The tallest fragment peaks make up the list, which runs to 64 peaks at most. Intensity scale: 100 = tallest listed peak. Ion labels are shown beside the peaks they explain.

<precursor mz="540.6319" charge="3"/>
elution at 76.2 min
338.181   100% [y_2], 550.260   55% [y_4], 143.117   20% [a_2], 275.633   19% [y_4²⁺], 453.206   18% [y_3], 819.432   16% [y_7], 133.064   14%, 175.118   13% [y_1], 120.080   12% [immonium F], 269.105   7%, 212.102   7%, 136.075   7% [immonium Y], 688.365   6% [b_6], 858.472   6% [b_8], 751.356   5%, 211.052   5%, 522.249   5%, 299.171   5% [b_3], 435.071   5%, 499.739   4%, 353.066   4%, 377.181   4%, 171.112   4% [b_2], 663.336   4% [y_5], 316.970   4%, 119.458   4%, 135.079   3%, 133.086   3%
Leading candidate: GIQIEFLGVLPN(deam)YR, near certain
Mods: deamidation on N12
Formula: C76H118N18O21
Calculated mass: 1618.8719 Da
Precursor error: +1.2 ppm
Cleavages seen: 10 of 13
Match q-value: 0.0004
Organism: Saccharomyces cerevisiae
Measured neutral mass: 1618.874 Da

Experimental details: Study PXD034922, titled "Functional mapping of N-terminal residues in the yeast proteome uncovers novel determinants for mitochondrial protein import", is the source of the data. In terms of species, the sample is from Saccharomyces cerevisiae. Sample details: strain: BY4741; material: cells; genotype: ARD1-protein A tagged; treatment: bait Ard1p (NatA); extract: IgG affinity purification of translating ribosomes (sel-TRAP). Protein digestion was performed with trypsin. Mass spectrometer: Q Exactive. Fragmentation method: HCD.